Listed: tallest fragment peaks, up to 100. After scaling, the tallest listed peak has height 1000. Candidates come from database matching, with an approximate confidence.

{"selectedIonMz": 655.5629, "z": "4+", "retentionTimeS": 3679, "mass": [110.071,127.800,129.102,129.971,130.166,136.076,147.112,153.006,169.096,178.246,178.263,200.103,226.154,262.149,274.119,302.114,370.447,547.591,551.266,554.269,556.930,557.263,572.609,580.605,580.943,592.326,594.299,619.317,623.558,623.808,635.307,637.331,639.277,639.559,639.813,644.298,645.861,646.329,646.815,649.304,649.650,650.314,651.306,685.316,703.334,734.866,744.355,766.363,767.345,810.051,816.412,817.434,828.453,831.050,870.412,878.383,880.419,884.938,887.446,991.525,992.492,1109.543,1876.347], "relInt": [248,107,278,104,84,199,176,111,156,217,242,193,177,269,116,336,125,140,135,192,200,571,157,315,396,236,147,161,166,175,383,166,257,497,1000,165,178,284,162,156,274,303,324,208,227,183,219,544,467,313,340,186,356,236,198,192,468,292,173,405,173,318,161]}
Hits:
1. KPEAFSDEM(+15.99)RPVQHALQTM(+15.99)ESR | 90%
Modified residues: oxidation on M9 and oxidation on M19; Bonds covered: 8 of 21; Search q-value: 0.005; Precursor neutral mass: 2618.222 Da; Residues the ladder does not order: E3-E8, M9-Q13, L16-Q17, T18-E20, S21-R22
Annotation:
262.15 y2+
639.28 y5+
880.42 y7+
572.61 y14+++
831.05 y21+++
226.15 b2+
766.36 b13++
556.93 b14+++
870.41 b15++
580.61 b15+++
703.33 y6-CH4SO+
169.10 b3-H2O++
639.56 precursor-CH4SO++++
651.31 precursor-NH3++++
110.07 imm H
580.94 b15+++ isotope
639.81 precursor-CH4SO++++ isotope

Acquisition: Sample details: organism: Saccharomyces cerevisiae. Digestion of the proteins employed trypsin. Fragmented using HCD.